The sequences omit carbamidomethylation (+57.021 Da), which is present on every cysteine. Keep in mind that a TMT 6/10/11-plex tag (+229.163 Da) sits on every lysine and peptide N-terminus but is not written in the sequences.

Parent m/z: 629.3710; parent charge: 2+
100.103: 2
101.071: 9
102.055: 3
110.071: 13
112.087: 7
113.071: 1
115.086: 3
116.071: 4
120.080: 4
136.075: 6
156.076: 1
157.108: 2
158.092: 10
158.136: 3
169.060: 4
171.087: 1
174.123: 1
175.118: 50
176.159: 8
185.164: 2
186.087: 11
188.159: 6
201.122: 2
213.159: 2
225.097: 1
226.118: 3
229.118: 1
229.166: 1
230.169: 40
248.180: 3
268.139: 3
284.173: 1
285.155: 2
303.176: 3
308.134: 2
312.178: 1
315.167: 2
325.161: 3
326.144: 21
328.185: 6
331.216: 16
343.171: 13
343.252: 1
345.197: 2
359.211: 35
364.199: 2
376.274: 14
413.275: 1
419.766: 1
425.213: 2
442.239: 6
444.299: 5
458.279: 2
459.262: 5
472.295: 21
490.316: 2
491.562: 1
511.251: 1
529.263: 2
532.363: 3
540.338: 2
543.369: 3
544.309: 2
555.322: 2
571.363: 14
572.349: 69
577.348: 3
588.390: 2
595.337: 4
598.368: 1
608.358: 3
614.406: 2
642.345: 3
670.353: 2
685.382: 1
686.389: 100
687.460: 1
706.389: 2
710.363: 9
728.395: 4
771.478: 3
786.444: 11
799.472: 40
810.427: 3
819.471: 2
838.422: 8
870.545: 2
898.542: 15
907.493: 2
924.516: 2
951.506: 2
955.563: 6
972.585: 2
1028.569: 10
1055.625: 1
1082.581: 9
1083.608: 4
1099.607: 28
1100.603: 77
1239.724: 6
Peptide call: ELVDIVGQR
Match confidence: secure, 99%
Formula: C52[13C]4H97N14[15N]O17; Explained intensity: 62%; Organism: Nematostella vectensis; Neutral mass: 1256.727 Da; Order not fixed by the main ion series: none
Assigned peaks:
immonium Q: 101.071
immonium E: 102.055
immonium R-NH3: 112.087
y1-H2O: 157.108
y1-NH3: 158.092
y1: 175.118
LV-CO internal: 185.164
GQ internal: 186.087
DI-CO internal: 201.122
LV internal: 213.159
DI internal: 229.118
intact tag: 230.169
VGQ internal: 285.155
y2: 303.176
LVD internal: 328.185
a1: 331.216
y3-NH3: 343.171
b1: 359.211
y4-NH3: 442.239
a2: 444.299
y4: 459.262
b2: 472.295
a3: 543.369
y5-NH3: 555.322
b3: 571.363
y5: 572.349
y6-NH3: 670.353
b4: 686.389
a5: 771.478
y7: 786.444
b5: 799.472
a6: 870.545
b6: 898.542
b7: 955.563

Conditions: The sample analysed here came from Nematostella vectensis. Sample details: material: decellularized mesoglea (extracellular matrix). The digestion used trypsin. Recorded on Q Exactive.